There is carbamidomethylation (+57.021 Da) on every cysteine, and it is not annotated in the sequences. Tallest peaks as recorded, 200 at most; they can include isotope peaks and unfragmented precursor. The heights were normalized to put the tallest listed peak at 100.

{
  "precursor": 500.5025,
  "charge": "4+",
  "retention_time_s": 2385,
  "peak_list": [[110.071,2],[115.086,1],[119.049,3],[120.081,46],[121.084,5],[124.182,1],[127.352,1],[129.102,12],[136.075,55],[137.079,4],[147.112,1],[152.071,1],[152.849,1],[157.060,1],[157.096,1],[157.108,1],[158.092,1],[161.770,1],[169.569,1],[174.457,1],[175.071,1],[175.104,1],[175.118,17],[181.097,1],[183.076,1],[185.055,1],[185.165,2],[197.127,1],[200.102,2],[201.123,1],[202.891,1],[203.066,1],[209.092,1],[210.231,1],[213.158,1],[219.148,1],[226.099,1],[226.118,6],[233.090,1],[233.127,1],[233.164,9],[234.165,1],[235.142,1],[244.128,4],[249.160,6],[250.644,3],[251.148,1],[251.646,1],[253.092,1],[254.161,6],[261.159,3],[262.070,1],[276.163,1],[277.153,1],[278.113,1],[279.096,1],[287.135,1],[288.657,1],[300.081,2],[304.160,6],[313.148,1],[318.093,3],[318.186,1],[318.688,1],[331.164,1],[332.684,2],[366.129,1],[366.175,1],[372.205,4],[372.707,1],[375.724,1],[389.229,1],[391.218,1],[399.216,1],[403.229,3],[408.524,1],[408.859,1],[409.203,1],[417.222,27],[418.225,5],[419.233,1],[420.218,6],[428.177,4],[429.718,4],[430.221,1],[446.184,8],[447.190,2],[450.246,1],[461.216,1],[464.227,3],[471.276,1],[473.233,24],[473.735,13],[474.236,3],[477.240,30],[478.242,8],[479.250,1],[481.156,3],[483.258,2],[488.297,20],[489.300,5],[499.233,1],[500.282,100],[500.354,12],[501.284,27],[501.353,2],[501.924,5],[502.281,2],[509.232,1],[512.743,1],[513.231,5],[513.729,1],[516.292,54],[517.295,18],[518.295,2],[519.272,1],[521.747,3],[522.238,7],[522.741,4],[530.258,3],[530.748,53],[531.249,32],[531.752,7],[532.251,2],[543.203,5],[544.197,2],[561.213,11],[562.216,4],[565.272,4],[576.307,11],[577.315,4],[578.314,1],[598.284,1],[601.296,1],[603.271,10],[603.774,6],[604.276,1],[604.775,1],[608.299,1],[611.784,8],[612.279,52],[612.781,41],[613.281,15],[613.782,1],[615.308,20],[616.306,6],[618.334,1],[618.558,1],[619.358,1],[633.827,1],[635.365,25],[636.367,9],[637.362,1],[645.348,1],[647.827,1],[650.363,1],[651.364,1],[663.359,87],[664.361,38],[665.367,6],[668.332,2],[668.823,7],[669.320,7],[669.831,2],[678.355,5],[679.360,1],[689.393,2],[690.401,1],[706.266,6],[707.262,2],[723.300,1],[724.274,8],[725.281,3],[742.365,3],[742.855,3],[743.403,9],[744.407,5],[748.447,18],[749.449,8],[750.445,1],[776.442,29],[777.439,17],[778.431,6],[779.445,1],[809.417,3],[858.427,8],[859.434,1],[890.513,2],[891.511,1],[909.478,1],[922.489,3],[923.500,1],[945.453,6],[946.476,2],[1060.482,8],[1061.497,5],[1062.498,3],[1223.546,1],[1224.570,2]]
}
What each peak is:
m/z 175.118: y1
m/z 304.160: y2
m/z 403.229: y3
m/z 250.644: y4++
m/z 615.308: y5
m/z 743.403: y6
m/z 372.205: y6++
m/z 858.427: y7
m/z 429.718: y7++
m/z 945.453: y8
m/z 473.233: y8++
m/z 1060.482: y9
m/z 530.748: y9++
m/z 1223.546: y10
m/z 612.279: y10++
m/z 408.524: y10+++
m/z 668.823: y11++
m/z 254.161: b2
m/z 417.222: b3
m/z 516.292: b4
m/z 663.359: b5
m/z 776.442: b6
m/z 157.108: y1-H2O
m/z 158.092: y1-NH3
m/z 287.135: y2-NH3
m/z 483.258: y4-NH3
m/z 598.284: y5-NH3
m/z 464.227: y8-H2O++
m/z 521.747: y9-H2O++
m/z 522.238: y9-NH3++
m/z 603.271: y10-H2O++
m/z 399.216: b3-H2O
m/z 645.348: b5-H2O
m/z 389.229: a3
m/z 488.297: a4
m/z 635.365: a5
m/z 748.447: a6
m/z 175.071: internal N[Deamidated]S-CO
m/z 185.055: internal N[Deamidated]S-H2O
m/z 197.127: internal PV
m/z 203.066: internal N[Deamidated]S
m/z 233.164: internal FI-CO
m/z 244.128: internal DK
m/z 249.160: internal IY-CO
m/z 261.159: internal FI
m/z 277.153: internal IY
m/z 279.096: internal YN[Deamidated]
m/z 300.081: internal N[Deamidated]SD-H2O
m/z 318.093: internal N[Deamidated]SD
m/z 366.129: internal YN[Deamidated]S
m/z 446.184: internal N[Deamidated]SDK
m/z 481.156: internal YN[Deamidated]SD
m/z 120.081: imm(F)
m/z 136.075: imm(Y)
m/z 121.084: imm(F) isotope
m/z 137.079: imm(Y) isotope
m/z 234.165: internal FI-CO isotope
m/z 251.148: y4++ isotope
m/z 372.707: y6++ isotope
m/z 408.859: y10+++ isotope
m/z 418.225: b3 isotope
m/z 419.233: b3 2nd isotope
m/z 430.221: y7++ isotope
m/z 447.190: internal N[Deamidated]SDK isotope
m/z 473.735: y8++ isotope
m/z 474.236: y8++ 2nd isotope
m/z 489.300: a4 isotope
m/z 517.295: b4 isotope
m/z 518.295: b4 2nd isotope
m/z 522.741: y9-NH3++ isotope
m/z 531.249: y9++ isotope
m/z 531.752: y9++ 2nd isotope
m/z 532.251: y9++ 3rd isotope
m/z 603.774: y10-H2O++ isotope
m/z 604.276: y10-H2O++ 2nd isotope
m/z 604.775: y10-H2O++ 3rd isotope
m/z 612.781: y10++ isotope
m/z 613.281: y10++ 2nd isotope
m/z 613.782: y10++ 3rd isotope
m/z 616.306: y5 isotope
m/z 636.367: a5 isotope
m/z 664.361: b5 isotope
m/z 665.367: b5 2nd isotope
m/z 669.320: y11++ isotope
m/z 744.407: y6 isotope
m/z 749.449: a6 isotope
m/z 750.445: a6 2nd isotope
m/z 777.439: b6 isotope
m/z 859.434: y7 isotope
Peptide matches: {"RPYVFIYN[Deamidated]SDKDPVER": "secure"}
Modified residues: deamidation on N8; Elemental formula: C91H135N23O28; Calculated monoisotopic mass: 1997.9847 Da; Bond coverage: 14 of 15; Protein: Kinesin-like protein KIF1B (KIF1B, O60333); Measured neutral mass: 1997.981 Da; Order not fixed by the main ion series: R1-P2

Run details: Taxonomy: Homo sapiens. Enzymatic digestion was performed using trypsin. Which fragmentation method? HCD.